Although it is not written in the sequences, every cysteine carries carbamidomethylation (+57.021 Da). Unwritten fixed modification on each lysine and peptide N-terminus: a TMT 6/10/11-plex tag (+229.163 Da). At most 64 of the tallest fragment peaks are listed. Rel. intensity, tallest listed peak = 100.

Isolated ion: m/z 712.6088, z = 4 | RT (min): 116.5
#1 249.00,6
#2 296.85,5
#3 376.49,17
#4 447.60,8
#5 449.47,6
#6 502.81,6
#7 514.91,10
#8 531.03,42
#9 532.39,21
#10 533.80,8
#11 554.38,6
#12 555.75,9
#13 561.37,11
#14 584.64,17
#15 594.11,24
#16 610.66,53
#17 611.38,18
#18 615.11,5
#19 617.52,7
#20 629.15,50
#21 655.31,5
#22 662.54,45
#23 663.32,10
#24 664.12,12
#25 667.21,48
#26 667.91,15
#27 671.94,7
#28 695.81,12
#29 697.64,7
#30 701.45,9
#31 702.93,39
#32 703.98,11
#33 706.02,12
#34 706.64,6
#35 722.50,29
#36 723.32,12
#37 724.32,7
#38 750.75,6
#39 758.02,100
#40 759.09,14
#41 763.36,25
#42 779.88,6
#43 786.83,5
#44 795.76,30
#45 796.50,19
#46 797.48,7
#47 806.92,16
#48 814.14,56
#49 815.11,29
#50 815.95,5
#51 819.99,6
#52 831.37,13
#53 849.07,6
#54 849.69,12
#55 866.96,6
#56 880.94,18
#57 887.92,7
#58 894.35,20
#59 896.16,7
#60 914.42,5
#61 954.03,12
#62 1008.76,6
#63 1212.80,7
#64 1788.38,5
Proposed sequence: NPSADVQSSAAWALCPCIENAK - almost certain
PTMs: only the fixed ones
Molecular formula: C116[13C]8H197N31[15N]2O39S2
Cleavages seen: 11 of 21
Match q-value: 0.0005
From protein: Outer dynein arm docking complex subunit 2 (ODAD2, A0A671YSG6)
Position in protein: 873-894
Precursor neutral mass: 2846.406 Da
Explained peaks:
376.49	y1+
514.91	b8++
531.03	y7++
561.37	y3+
594.11	b10++
610.66	y8++
629.15	b11++
667.21	y9++
702.93	y10++
722.50	b12++
758.02	b13++
786.83	y11-H2O++
795.76	y11++
814.14	b14++
831.37	y12++
866.96	y13++
894.35	b15++
954.03	y15++

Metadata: Sample origin: Sparus aurata. The peptides come from proteins digested with trypsin. Fragmentation used: CID. Fragments were measured at unit resolution, so match them within 0.5 m/z.